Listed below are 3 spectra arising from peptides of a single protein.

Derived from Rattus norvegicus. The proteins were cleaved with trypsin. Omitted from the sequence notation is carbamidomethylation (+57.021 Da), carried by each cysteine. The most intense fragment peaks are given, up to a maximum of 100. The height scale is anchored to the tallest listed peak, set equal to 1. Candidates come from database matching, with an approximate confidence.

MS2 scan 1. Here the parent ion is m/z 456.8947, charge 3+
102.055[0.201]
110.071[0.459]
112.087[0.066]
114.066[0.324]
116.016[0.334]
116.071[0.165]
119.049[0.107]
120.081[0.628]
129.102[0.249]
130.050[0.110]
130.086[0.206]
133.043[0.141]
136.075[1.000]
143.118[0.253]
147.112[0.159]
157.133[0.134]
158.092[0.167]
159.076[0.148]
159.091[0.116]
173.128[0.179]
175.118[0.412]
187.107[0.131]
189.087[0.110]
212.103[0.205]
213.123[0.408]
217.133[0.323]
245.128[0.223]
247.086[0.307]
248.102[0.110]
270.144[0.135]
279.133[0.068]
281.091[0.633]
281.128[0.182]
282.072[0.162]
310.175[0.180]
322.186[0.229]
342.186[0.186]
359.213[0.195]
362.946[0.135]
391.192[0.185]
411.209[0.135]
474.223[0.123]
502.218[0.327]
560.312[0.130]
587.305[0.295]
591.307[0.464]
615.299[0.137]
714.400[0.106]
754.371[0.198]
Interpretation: RGQCLYSLSER [99%]
Explained peaks:
imm E: 102.055
imm R-NH3: 112.087
imm C(cam): 133.043
imm Y: 136.075
y1-NH3: 158.092
y1: 175.118
b3: 342.186
y3: 391.192
a4: 474.223
b4: 502.218
a5: 587.305
y5: 591.307
b5: 615.299
y6: 754.371

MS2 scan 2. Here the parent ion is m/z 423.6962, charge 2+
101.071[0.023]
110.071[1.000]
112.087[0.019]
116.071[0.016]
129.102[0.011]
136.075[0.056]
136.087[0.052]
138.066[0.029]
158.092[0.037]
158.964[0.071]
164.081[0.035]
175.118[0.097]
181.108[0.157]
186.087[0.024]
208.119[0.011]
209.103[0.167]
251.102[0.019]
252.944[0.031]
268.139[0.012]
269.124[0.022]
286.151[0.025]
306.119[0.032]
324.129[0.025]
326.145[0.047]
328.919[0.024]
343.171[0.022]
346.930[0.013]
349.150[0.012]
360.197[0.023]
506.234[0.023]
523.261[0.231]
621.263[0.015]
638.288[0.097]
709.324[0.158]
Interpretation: HADYGQR [99%]
Explained peaks:
imm Q: 101.071
imm H: 110.071
imm R-NH3: 112.087
imm Y: 136.075
y1-NH3: 158.092
y1: 175.118
a2: 181.108
int(GQ): 186.087
b2: 209.103
y2-NH3: 286.151
b3-H2O: 306.119
b3: 324.129
y3-NH3: 343.171
int(YGQ): 349.150
y3: 360.197
y4-NH3: 506.234
y4: 523.261
y5-NH3: 621.263
y5: 638.288
y6: 709.324

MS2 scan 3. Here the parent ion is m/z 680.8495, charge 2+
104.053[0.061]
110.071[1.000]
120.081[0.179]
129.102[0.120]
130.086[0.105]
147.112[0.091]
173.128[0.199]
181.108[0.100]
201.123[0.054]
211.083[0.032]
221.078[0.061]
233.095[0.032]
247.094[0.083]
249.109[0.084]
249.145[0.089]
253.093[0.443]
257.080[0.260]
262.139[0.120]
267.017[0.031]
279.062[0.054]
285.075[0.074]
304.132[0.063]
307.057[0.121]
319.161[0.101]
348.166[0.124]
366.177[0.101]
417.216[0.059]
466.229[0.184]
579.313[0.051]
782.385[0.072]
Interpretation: HDLLTMAIFGDK [99%]
Explained peaks:
imm M: 104.053
imm H: 110.071
imm F: 120.081
y1-H2O: 129.102
y1-NH3: 130.086
y1: 147.112
int(TM): 233.095
b2: 253.093
y2: 262.139
int(TMA): 304.132
y3: 319.161
b3-H2O: 348.166
b3: 366.177
int(LTMA): 417.216
y4: 466.229
y5: 579.313
b7: 782.385

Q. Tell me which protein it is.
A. Pro-epidermal growth factor (Egf, P07522).

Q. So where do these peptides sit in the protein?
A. HDLLTMAIFGDK (248-259), RGQCLYSLSER (323-333), HADYGQR (1027-1033).

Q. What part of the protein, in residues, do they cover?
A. They cover 30 of 1133 residues (3%).